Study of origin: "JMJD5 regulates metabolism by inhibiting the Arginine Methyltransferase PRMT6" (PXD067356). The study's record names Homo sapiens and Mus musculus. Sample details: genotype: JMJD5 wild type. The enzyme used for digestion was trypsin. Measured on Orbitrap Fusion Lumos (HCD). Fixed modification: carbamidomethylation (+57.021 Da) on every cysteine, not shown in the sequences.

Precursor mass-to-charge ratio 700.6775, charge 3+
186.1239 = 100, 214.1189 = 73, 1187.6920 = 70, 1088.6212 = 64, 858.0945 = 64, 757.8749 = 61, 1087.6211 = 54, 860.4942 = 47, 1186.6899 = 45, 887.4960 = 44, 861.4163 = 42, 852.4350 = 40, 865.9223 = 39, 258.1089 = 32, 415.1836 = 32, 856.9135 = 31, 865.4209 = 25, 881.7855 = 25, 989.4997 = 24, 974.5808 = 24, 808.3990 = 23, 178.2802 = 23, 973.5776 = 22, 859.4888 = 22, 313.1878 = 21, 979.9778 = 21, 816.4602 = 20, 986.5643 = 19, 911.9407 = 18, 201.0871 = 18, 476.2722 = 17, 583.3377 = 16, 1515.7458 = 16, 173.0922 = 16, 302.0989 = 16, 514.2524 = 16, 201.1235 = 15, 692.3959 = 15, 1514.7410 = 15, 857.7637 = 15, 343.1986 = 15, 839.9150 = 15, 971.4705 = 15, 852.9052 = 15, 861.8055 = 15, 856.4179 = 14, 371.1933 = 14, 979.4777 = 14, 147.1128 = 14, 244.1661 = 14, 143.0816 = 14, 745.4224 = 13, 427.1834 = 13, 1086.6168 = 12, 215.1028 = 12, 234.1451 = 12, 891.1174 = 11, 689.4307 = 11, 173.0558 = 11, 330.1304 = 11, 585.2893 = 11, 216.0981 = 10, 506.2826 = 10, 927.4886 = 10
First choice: [Carbamyl]-VDINTPDVDVHGPDWHLK
Estimated confidence: 85%
Next best: none
Chemical formula: C93H138N26O30 | Theoretical neutral mass: 2099.0072 Da | Intensity explained: 28% | Source protein: Neuroblast differentiation-associated protein AHNAK (AHNAK, Q09666) | Position in protein: 4762-4779 | Organism: Homo sapiens | Stretches of unproven order: P6-V10, G12-D14, W15-L17
Explained peaks: 147.1128 is y1; 583.3377 is y4; 852.4350 is y7; 989.4997 is y8; 1514.7410 is y13; 757.8749 is y13²⁺; 808.3990 is y14²⁺; 865.4209 is y15²⁺; 979.4777 is y17²⁺; 143.0816 is b1; 258.1089 is b2; 371.1933 is b3; 856.4179 is y15-H2O²⁺; 856.9135 is y15-NH3²⁺; 343.1986 is a3; 330.1304 is internal-DVD; 427.1834 is internal-PDVD; 865.9223 is y15²⁺ isotope; 979.9778 is y17²⁺ isotope; 1515.7458 is y13 isotope